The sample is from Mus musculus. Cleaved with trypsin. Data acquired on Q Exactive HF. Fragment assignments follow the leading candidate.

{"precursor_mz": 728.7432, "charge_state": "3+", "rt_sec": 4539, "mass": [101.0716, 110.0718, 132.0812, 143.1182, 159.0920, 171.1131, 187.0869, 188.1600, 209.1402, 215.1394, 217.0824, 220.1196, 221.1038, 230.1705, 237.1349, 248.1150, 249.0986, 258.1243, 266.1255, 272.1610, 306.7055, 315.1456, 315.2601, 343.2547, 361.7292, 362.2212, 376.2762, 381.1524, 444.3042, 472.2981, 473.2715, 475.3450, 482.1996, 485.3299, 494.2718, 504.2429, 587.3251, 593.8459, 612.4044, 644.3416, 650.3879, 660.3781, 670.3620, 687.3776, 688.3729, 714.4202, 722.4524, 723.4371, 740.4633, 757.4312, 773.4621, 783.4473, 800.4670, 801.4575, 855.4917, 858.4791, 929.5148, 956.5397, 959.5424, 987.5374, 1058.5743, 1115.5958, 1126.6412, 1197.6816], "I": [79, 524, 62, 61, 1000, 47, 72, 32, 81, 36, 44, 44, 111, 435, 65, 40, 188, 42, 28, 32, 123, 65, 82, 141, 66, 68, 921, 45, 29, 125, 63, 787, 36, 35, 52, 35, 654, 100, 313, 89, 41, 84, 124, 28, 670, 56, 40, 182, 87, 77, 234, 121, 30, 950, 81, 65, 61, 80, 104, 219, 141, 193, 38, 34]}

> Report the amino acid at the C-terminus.
Lysine, symbol K.

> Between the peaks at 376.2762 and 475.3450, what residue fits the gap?
The spacing comes out at 99.0688. That corresponds to valine (V), residue mass 99.0684.

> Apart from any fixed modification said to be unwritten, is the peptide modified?
Yes, the peptide bears a TMT 6/10/11-plex tag on the N-terminus and a TMT 6/10/11-plex tag on K15.

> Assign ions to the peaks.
{"101.0716": "immonium Q", "110.0718": "immonium H", "143.1182": "internal-GL-CO", "159.0920": "immonium W", "171.1131": "internal-GL", "209.1402": "internal-HV-CO", "215.1394": "internal-TL", "217.0824": "internal-DT", "230.1705": "tag ion", "237.1349": "internal-HV", "258.1243": "internal-WA", "266.1255": "internal-QH", "272.1610": "internal-GLT", "306.7055": "y3^2", "315.1456": "internal-WAG", "315.2601": "a1", "343.2547": "b1", "362.2212": "y4-NH3^2", "376.2762": "y1", "381.1524": "internal-DQH", "444.3042": "a2", "472.2981": "b2", "475.3450": "y2", "482.1996": "internal-TDQH", "587.3251": "b3", "612.4044": "y3", "660.3781": "a4", "670.3620": "b4-H2O", "688.3729": "b4", "722.4524": "y4-H2O", "723.4371": "y4-NH3", "740.4633": "y4", "773.4621": "a5", "783.4473": "b5-H2O", "801.4575": "b5", "855.4917": "y5", "956.5397": "y6", "959.5424": "a6", "987.5374": "b6", "1058.5743": "b7", "1115.5958": "b8", "1126.6412": "y8", "1197.6816": "y9"}

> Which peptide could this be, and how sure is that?
(+229.16)-LEDTLWAGLTDQHVK(+229.16)
Confidence: 99%